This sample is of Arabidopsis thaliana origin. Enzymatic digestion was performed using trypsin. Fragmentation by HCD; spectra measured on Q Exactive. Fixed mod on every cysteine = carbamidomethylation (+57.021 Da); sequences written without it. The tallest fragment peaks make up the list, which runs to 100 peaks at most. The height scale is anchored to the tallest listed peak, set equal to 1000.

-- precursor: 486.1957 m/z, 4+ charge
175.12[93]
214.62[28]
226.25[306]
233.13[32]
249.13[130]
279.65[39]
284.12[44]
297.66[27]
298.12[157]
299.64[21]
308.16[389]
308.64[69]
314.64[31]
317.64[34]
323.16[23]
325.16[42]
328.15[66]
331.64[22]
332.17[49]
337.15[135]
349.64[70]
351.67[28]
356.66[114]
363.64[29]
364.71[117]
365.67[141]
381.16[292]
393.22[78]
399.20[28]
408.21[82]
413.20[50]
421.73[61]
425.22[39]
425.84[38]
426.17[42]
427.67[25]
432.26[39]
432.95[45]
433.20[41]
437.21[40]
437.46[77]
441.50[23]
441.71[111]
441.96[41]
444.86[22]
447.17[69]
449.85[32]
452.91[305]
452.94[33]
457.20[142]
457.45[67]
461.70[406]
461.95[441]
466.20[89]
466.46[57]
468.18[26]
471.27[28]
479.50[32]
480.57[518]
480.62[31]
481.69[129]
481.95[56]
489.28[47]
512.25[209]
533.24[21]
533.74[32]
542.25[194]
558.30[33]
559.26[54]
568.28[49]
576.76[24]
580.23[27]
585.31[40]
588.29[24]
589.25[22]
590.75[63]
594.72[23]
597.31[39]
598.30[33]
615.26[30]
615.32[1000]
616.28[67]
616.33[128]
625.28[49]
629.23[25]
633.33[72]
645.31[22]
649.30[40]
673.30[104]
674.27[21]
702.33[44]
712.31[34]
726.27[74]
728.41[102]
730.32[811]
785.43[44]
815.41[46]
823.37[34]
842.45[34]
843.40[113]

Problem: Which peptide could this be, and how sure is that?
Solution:
- RDRS(+79.97)PS(+79.97)PYSSHSYSR, 0.99

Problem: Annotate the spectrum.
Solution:
175.12: y1
214.62: b3++
249.13: b4-H3PO4++
297.66: b5-H3PO4++
298.12: b4++
325.16: y5++
381.16: b6-H3PO4++
425.22: y3
447.17: y14++++
449.85: y11+++
461.70: p-H3PO4++++
461.95: p-H3PO4++++ iso1
481.69: p-H2O++++
481.95: p-H2O++++ iso1
512.25: y4
533.24: y9-H2O++
542.25: y9++
576.76: y10-H3PO4++
594.72: b9-H2O++
625.28: y11-H3PO4++
649.30: y5
674.27: y11++
823.37: y7